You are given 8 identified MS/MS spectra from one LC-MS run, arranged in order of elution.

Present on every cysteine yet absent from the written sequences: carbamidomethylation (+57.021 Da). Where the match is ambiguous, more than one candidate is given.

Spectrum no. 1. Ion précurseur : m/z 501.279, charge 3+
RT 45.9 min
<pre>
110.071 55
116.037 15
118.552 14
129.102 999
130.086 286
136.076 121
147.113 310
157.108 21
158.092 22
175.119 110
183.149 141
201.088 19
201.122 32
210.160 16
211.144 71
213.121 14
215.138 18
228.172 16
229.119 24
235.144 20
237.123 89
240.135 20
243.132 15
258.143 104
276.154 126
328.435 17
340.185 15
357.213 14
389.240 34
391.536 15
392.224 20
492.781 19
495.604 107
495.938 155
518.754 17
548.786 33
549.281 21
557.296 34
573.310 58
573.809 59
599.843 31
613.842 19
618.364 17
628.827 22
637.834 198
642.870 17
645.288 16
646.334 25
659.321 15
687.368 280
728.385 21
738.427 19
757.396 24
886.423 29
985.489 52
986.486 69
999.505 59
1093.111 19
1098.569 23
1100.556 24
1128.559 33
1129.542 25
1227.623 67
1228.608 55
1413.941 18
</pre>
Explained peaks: 147.113: y1; 276.154: y2; 389.240: y3; 646.334: y5; 573.310: y9(2+); 637.834: y10(2+); 687.368: y11(2+); 228.172: b2; 357.213: b3; 492.781: b8(2+); 557.296: b9(2+); 613.842: b10(2+); 129.102: y1-H2O; 130.086: y1-NH3; 258.143: y2-H2O; 628.827: y10-H2O(2+); 210.160: b2-H2O; 211.144: b2-NH3; 340.185: b3-NH3; 548.786: b9-NH3(2+); 495.604: precursor-NH3(3+); 495.938: precursor-NH3(3+) isotope; 573.809: y9(2+) isotope
ID: KVETIREQELEK (99%)
Elemental formula: C64H112N18O23
Theoretical neutral mass: 1500.8148 Da

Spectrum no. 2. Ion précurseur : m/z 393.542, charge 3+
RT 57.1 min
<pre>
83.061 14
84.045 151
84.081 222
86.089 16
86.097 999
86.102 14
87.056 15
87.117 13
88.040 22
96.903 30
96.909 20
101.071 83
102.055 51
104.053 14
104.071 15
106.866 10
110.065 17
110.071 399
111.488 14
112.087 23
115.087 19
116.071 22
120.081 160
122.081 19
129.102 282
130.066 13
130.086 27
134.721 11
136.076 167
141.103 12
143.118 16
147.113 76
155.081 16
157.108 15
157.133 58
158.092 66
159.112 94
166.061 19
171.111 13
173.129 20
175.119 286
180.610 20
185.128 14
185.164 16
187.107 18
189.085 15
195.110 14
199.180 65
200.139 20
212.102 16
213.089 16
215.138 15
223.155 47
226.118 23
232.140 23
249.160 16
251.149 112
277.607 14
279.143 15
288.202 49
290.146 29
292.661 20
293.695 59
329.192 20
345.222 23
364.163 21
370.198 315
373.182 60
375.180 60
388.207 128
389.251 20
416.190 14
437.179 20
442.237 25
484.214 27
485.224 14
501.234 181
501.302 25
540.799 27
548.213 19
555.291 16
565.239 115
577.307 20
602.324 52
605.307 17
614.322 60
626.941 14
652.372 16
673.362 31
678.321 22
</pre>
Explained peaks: 175.119: y1; 290.146: y2; 437.179: y3; 565.239: y4; 678.321: y5; 251.149: b2; 388.207: b3; 157.108: y1-H2O; 158.092: y1-NH3; 373.182: y3-CH4SO; 548.213: y4-NH3; 614.322: y5-CH4SO; 370.198: b3-H2O; 223.155: a2; 84.045: immonium Q-NH3; 86.097: immonium L/I; 88.040: immonium D; 101.071: immonium Q; 104.053: immonium M; 110.071: immonium H; 112.087: immonium R-NH3
ID: HIHLIQM[Oxidation]DR (99%)
Elemental formula: C50H83N17O14S
Theoretical neutral mass: 1177.6026 Da

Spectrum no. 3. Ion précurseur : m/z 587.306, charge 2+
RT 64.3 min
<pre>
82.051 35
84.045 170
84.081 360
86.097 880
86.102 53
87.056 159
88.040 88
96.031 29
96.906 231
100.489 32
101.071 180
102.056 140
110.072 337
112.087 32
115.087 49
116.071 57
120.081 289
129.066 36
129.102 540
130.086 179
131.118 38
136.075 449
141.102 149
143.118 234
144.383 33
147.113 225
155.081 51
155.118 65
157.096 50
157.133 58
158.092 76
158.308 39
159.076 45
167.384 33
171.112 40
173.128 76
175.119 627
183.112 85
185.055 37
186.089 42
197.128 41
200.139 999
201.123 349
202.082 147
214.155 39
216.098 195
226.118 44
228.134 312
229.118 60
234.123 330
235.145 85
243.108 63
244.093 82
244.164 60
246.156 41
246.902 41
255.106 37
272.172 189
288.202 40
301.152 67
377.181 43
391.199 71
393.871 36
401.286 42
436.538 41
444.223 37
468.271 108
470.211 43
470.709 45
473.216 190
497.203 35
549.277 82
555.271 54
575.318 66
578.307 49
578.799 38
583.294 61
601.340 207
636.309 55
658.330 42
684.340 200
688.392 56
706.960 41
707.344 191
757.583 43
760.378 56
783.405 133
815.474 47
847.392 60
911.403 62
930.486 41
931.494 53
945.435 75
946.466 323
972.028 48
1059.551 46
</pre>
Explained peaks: 175.119: y1; 468.271: y4; 583.294: y5; 684.340: y6; 783.405: y7; 946.466: y8; 1059.551: y9; 228.134: b2; 391.199: b3; 158.092: y1-NH3; 87.056: a1; 200.139: a2; 578.307: precursor-H2O(2+); 578.799: precursor-NH3(2+); 86.097: immonium L/I; 88.040: immonium D; 110.072: immonium H; 112.087: immonium R-NH3; 136.075: immonium Y
ID: NIYVTDGVHR (99%)
Elemental formula: C51H80N16O16
Theoretical neutral mass: 1172.5938 Da

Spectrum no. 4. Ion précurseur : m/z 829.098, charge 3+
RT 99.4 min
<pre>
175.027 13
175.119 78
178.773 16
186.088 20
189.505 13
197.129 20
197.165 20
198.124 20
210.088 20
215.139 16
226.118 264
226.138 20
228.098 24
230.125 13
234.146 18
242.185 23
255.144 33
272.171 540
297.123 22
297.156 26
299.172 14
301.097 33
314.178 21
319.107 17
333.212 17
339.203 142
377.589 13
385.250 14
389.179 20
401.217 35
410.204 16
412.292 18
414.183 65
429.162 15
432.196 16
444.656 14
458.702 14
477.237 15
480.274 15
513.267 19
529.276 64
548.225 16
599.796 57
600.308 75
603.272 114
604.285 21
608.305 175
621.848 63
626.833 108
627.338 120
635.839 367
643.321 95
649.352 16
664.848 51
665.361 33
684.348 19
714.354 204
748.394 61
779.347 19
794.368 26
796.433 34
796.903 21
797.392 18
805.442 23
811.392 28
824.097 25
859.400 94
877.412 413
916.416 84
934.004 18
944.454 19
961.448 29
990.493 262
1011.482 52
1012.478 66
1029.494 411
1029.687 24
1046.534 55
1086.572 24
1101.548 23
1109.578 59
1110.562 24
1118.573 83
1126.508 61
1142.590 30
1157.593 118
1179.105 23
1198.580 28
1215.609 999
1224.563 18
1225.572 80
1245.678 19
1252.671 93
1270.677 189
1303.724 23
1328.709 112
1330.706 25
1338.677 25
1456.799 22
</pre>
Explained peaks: 175.119: y1; 272.171: y2; 529.276: y5; 643.321: y6; 714.354: y7; 877.412: y8; 990.493: y9; 1118.573: y10; 1215.609: y11; 608.305: y11(2+); 1328.709: y12; 664.848: y12(2+); 1456.799: y13; 1086.572: y20(2+); 1179.105: y22(2+); 314.178: b3; 401.217: b4; 603.272: b6; 859.400: b8; 916.416: b9; 458.702: b9(2+); 1029.494: b10; 1157.593: b11; 1270.677: b12; 635.839: b12(2+); 748.394: b14(2+); 255.144: y2-NH3; 1101.548: y10-NH3; 1198.580: y11-NH3; 599.796: y11-NH3(2+); 805.442: y15-NH3(2+); 297.156: b3-NH3; 1011.482: b10-H2O; 1012.478: b10-NH3; 1252.671: b12-H2O; 626.833: b12-H2O(2+); 627.338: b12-NH3(2+); 796.433: b15-NH3(2+); 186.088: int GQ; 198.124: int PQ-CO; 226.118: int PQ; 242.185: int LK; 299.172: int QGL; 339.203: int LPQ; 412.292: int GLKL
ID: KGQSSDQQGLKLPQIYANGAEPR (99%)
Elemental formula: C106H173N33O36
Theoretical neutral mass: 2484.2721 Da

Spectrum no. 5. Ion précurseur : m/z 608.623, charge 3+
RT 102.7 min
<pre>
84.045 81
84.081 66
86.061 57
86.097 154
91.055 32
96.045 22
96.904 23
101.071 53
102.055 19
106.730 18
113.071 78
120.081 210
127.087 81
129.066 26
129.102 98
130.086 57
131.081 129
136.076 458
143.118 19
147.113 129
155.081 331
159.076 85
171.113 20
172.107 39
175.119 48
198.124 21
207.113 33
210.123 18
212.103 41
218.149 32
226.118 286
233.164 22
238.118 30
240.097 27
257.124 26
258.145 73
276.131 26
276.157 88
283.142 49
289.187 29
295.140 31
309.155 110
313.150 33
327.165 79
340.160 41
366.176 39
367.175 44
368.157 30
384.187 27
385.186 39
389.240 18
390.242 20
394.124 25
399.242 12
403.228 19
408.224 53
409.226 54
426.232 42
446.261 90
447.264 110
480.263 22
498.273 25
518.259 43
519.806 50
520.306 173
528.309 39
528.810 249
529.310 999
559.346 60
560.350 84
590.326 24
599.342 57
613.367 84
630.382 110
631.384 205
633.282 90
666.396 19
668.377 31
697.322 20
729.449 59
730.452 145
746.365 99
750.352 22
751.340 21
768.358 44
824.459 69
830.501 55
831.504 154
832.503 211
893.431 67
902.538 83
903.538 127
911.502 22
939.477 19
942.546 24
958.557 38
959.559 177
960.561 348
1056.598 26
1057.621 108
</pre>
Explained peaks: 147.113: y1; 218.149: y2; 289.187: y3; 518.259: y5; 633.282: y6; 746.365: y7; 893.431: y8; 257.124: b2; 385.186: b3; 697.322: b6; 768.358: b7; 129.102: y1-H2O; 130.086: y1-NH3; 240.097: b2-NH3; 367.175: b3-H2O; 368.157: b3-NH3; 750.352: b7-H2O; 751.340: b7-NH3; 101.071: a1; 295.140: int QPS-H2O; 313.150: int QPS; 384.187: int PSQA; 84.045: immonium Q-NH3; 84.081: immonium K-NH3; 86.097: immonium L/I; 120.081: immonium F; 136.076: immonium Y
ID: QQQPSQAYFLDNDAAK (99%)
Elemental formula: C79H118N22O28
Theoretical neutral mass: 1822.8486 Da

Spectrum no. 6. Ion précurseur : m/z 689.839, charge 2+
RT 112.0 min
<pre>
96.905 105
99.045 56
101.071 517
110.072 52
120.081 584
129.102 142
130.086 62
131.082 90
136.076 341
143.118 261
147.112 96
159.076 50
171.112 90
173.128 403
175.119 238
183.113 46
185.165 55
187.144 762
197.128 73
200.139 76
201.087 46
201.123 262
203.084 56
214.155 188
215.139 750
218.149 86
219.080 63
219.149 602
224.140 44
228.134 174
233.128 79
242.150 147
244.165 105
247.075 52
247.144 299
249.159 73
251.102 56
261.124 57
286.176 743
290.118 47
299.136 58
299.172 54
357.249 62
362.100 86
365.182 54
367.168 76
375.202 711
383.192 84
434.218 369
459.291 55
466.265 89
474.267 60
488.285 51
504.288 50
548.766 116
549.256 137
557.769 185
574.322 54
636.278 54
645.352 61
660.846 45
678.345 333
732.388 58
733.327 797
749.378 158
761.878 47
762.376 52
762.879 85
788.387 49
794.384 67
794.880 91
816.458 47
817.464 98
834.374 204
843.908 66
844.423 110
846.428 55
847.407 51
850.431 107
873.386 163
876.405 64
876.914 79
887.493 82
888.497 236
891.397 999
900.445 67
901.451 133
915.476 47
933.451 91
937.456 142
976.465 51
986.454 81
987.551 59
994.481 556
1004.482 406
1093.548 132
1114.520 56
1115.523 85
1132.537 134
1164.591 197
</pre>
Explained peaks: 175.119: y1; 434.218: y4; 636.278: y6; 733.327: y7; 367.168: y7(2+); 834.374: y8; 891.397: y9; 1004.482: y10; 1132.537: y11; 247.144: b2; 375.202: b3; 488.285: b4; 873.386: y9-H2O; 1114.520: y11-H2O; 1115.523: y11-NH3; 557.769: y11-H2O(2+); 219.149: a2; 299.172: int QLG; 101.071: immonium Q; 120.081: immonium F
ID: FVQLGTPSDAGMR (90%)
Elemental formula: C59H95N17O19S
Theoretical neutral mass: 1377.6711 Da
Probably co-isolated: TLAVGSTAPDFTAK, charge 2, m/z 689.87; its peaks: 147.112: y1; 215.139: b2; 218.149: y2; 286.176: b3; 466.265: y4; 678.345: y6; 749.378: y7; 850.431: y8; 937.456: y9; 994.481: y10; 1093.548: y11; 1164.591: y12

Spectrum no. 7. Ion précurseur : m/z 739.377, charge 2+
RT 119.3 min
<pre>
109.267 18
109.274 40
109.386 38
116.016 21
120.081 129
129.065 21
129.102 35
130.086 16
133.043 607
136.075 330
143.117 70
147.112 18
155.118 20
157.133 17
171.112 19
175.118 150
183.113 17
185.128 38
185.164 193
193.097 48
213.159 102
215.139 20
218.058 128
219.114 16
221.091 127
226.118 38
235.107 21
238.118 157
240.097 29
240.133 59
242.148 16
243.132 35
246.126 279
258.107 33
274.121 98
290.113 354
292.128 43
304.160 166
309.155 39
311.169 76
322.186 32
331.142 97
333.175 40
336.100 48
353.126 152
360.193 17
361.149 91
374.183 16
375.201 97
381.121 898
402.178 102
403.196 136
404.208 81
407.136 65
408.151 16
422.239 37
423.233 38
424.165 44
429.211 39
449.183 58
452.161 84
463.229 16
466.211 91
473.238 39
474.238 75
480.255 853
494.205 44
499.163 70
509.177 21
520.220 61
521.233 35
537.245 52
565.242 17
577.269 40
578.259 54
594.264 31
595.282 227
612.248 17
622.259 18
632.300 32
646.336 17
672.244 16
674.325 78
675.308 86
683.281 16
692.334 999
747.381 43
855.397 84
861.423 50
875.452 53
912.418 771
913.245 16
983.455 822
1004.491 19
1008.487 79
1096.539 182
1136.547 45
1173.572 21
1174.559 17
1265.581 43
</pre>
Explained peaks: 147.112: y1; 333.175: y3; 404.208: y4; 646.336: y6; 747.381: y7; 861.423: y8; 1008.487: y9; 1136.547: y10; 1265.581: y11; 213.159: b2; 129.102: y1-H2O; 130.086: y1-NH3; 185.164: a2; 120.081: immonium F
ID: VLEQFNTELAADK (90%)
Elemental formula: C65H104N16O23
Theoretical neutral mass: 1476.7460 Da
Probably co-isolated: YGCIAGYPDGTFR, charge 2, m/z 738.83; its peaks: 175.118: y1; 221.091: b2; 322.186: y2; 381.121: b3; 423.233: y3; 480.255: y4; 494.205: b4; 565.242: b5; 595.282: y5; 622.259: b6; 692.334: y6; 855.397: y7; 912.418: y8; 983.455: y9; 1096.539: y10

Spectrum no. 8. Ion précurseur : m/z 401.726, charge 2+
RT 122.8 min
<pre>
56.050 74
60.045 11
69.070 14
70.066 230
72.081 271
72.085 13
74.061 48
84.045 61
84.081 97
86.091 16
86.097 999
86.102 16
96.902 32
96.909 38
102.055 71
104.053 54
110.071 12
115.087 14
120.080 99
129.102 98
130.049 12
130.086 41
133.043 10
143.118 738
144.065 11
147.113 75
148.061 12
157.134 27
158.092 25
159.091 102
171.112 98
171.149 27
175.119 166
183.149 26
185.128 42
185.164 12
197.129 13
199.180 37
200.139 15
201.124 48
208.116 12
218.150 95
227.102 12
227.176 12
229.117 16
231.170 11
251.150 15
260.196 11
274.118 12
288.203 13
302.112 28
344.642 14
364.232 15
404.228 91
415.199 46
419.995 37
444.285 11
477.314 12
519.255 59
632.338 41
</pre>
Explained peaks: 147.113: y1; 218.150: y2; 404.228: y3; 519.255: y4; 632.338: y5; 171.112: b2; 129.102: y1-H2O; 130.086: y1-NH3; 200.139: y2-H2O; 201.124: y2-NH3; 143.118: a2; 199.180: int LI-CO; 227.176: int LI; 229.117: int ID; 274.118: int DW-CO; 302.112: int DW; 415.199: int IDW; 84.081: immonium K-NH3; 86.097: immonium L/I; 159.091: immonium W
ID: GLIDWAK (98%)
Elemental formula: C38H59N9O10
Theoretical neutral mass: 801.4385 Da

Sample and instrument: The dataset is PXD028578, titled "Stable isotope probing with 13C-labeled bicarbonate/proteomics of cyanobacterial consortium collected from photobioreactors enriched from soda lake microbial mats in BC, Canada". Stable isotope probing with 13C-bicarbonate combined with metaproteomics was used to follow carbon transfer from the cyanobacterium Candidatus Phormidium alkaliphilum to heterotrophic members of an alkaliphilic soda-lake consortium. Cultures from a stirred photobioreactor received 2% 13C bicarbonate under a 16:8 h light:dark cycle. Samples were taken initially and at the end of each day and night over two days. Sample details: organism: cyanobacterial consortium (Candidatus Phormidium alkaliphilum with heterotrophic bacteria); material: cell pellet; treatment: 13C-bicarbonate (2% 13C); setting: stirred photobioreactor, 16:8 h light:dark. The proteins had been digested by trypsin. Fragment spectra were generated by HCD and measured on Q Exactive.